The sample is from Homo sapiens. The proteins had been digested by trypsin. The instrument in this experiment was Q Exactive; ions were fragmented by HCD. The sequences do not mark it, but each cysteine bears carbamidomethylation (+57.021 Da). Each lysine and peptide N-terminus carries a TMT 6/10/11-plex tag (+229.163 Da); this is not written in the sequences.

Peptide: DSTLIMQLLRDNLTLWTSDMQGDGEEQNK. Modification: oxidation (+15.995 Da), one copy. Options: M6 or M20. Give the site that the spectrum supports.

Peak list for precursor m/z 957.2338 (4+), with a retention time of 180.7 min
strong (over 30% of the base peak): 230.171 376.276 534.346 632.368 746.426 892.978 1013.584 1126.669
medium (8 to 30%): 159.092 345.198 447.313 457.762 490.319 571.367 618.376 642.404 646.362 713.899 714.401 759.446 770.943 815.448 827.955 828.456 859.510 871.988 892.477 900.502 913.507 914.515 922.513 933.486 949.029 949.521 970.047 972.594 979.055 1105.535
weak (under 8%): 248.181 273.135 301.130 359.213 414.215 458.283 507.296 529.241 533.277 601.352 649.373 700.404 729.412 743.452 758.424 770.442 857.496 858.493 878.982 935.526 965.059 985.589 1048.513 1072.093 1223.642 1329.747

On the basis of b13²⁺ at 871.988, b14²⁺ at 922.513 and b15²⁺ at 979.055, the site that fits is M20, not M6. The modification is on M20: DSTLIMQLLRDNLTLWTSDM[Oxidation]QGDGEEQNK.

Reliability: secure, 99%
Marked peaks: 230.17 is tag ion, 376.28 is y1, 922.51 is b14²⁺, 618.38 is y3, 979.06 is b15²⁺, 490.32 is y2, 159.09 is imm(W), 345.20 is b1, 1105.54 is y8, 933.49 is y6, 913.51 is b14-H2O²⁺, 759.45 is b5, 646.36 is b4, 871.99 is b13²⁺, 815.45 is b12²⁺, 970.05 is b15-H2O²⁺, 758.42 is b11²⁺, 601.35 is y3-NH3, 533.28 is b3, 1048.51 is y7, 1072.09 is b16²⁺, 729.41 is y4-H2O, 414.22 is b2-H2O, 1223.64 is b19²⁺